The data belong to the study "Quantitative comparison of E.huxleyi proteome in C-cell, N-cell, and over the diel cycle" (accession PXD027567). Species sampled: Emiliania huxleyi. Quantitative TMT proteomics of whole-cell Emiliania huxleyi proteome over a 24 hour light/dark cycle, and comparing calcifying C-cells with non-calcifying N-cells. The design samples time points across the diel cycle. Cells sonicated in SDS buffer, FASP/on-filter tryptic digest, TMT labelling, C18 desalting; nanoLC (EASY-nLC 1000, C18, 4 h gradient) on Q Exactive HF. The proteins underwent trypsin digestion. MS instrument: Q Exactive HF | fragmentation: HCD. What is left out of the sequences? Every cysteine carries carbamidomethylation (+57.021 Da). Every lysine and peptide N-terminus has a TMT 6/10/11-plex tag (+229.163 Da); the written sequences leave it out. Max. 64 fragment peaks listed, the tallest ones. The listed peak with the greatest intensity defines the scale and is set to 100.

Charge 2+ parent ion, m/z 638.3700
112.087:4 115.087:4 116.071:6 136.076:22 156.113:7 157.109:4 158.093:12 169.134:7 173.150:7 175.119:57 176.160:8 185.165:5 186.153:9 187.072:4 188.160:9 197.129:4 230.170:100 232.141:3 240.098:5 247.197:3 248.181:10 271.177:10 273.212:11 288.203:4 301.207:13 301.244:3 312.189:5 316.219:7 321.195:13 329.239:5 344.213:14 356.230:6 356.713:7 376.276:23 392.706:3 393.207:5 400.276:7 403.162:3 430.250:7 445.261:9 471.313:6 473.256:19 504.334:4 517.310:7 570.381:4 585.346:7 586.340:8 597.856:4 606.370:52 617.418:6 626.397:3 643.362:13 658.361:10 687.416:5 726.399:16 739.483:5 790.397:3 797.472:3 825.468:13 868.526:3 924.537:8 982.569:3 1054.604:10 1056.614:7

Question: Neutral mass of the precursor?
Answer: Take the m/z, subtract 1.00728, multiply what remains by 2, and you get 1274.725 Da.

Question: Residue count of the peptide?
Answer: 9 residues in total.

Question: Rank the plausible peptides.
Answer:
1) NELGM(ox)VVIR, firm, 99%

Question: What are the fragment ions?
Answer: 112.087 [Imm-R-NH3] | 157.109 [y(1)-H2O] | 158.093 [y(1)-NH3] | 175.119 [y(1)] | 230.170 [tag ion] | 271.177 [y(2)-NH3] | 288.203 [y(2)] | 316.219 [a(1)] | 344.213 [b(1)] | 445.261 [a(2)] | 473.256 [b(2)] | 586.340 [b(3)] | 606.370 [prec-CH4SO 2+] | 626.397 [y(6)-CH4SO] | 643.362 [b(4)] | 726.399 [b(5)-CH4SO] | 739.483 [y(7)-CH4SO] | 790.397 [b(5)] | 825.468 [b(6)-CH4SO] | 868.526 [y(8)-CH4SO] | 924.537 [b(7)-CH4SO]